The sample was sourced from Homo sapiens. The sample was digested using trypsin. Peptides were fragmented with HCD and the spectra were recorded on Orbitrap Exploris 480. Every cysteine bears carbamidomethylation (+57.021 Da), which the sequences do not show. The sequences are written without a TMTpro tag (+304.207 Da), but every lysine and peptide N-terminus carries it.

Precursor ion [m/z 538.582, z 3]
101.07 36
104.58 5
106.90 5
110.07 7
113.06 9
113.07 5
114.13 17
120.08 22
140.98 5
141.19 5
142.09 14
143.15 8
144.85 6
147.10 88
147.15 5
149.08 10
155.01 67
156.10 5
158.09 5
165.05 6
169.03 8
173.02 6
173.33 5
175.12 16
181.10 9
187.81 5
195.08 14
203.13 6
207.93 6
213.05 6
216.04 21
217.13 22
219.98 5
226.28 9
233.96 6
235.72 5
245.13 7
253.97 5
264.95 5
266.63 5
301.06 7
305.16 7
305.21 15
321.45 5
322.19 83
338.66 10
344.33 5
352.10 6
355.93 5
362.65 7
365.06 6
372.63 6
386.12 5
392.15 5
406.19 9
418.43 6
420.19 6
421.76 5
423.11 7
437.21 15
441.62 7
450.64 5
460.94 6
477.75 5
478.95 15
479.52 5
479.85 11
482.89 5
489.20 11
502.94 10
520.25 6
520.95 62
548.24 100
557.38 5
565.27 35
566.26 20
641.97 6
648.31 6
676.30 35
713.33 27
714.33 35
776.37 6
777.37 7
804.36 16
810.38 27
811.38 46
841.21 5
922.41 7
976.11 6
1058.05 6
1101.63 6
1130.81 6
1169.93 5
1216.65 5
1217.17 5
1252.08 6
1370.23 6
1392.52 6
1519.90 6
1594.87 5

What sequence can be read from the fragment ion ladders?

Taking the precursor at m/z 538.582 with its charge of 3+, we get a neutral mass of 1612.724 Da.

The y ions, taken from the C-terminus, build up from water plus a proton (19.018):
y1 175.12: +156.10 = R
y2 322.19: +147.07 = F
y3 437.21: +115.02 = D
y4 566.26: +129.05 = E
y5 713.33: +147.07 = F
y6 810.38: +97.05 = P
Going from the last y ion to the whole peptide (MH+): 803.35 = an unread stretch

We read the b series from the N-terminus, starting from a proton (1.007):
b1 548.24: +547.23 = Y(+79.97) with the terminal +304.21
b2 676.30: +128.06 = Q
b3 804.36: +128.06 = Q

For the matched peptide, Y(+79.97)QQPFEDFR, the calculated mass is 1612.725 Da.

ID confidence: very high
Interpreted peaks:
  548.24 b1
  322.19 y2
  101.07 imm(Q)
  676.30 b2
  810.38 y6
  713.33 y5
  120.08 imm(F)
  216.04 imm(Y(ph))
  566.26 y4
  804.36 b3
  175.12 y1
  437.21 y3
  305.21 cleaved tag
  489.20 internal PFED
  305.16 y2-NH3
  520.25 a1
  420.19 y3-NH3
  648.31 a2
  776.37 a3
  158.09 y1-NH3
  392.15 internal FED